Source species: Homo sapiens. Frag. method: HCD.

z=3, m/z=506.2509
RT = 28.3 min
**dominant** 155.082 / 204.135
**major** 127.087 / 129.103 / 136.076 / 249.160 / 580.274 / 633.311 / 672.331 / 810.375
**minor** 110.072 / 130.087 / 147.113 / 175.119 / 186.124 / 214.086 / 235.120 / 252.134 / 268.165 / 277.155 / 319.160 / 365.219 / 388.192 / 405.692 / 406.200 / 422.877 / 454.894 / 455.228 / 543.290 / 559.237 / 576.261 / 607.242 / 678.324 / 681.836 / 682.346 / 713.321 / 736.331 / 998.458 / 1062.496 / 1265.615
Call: PGPPGLSTPHQEDGK (secure, 99%)
Monoisotopic mass: 1515.7318 Da | Intensity explained: 66% | Bond coverage: 9 of 14 | Organism: Homo sapiens | Measured neutral mass: 1515.731 Da | Order not shown by the fragments: P1-G2, P4-L6, S7-T8, Q11-E12
Peak annotations: 155.08 [b2]; 204.14 [y2]; 127.09 [a2]; 129.10 [y1-18]; 810.38 [y7]; 633.31 [y12^2]; 455.23 [y13^3 isotope]; 110.07 [imm. H]; 454.89 [y13^3]; 998.46 [y9]; 559.24 [y5-17]; 186.12 [y2-18]; 235.12 [PH internal]; 268.17 [PGL internal]; 147.11 [y1]; 713.32 [y6]; 576.26 [y5]; 252.13 [b3]; 405.69 [y7^2]; 319.16 [y3]; 365.22 [PPGL internal]; 681.84 [y13^2]; 130.09 [y1-17]; 1265.62 [y12]